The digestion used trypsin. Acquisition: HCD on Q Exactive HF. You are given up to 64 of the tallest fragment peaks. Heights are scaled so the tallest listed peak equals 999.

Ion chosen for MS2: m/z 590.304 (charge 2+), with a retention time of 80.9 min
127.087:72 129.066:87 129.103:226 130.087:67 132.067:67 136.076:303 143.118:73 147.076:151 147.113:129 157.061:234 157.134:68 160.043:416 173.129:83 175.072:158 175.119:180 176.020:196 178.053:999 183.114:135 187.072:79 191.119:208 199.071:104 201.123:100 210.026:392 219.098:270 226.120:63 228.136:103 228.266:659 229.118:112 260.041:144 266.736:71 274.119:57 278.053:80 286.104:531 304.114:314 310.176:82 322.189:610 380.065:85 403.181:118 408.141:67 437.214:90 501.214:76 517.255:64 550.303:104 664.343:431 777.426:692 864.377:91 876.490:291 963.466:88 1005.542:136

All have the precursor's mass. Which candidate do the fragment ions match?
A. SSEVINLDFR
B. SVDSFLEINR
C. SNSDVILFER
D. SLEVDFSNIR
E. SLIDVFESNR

It's A: SSEVINLDFR.

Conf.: 0.99
Matched peaks:
* 175.119 = y1
* 322.189 = y2
* 437.214 = y3
* 550.303 = y4
* 664.343 = y5
* 777.426 = y6
* 876.490 = y7
* 1005.542 = y8
* 175.072 = b2
* 304.114 = b3
* 403.181 = b4
* 157.061 = b2-H2O
* 286.104 = b3-H2O
* 147.076 = a2
* 201.123 = int. EV-CO
* 228.136 = int. IN
* 229.118 = int. EV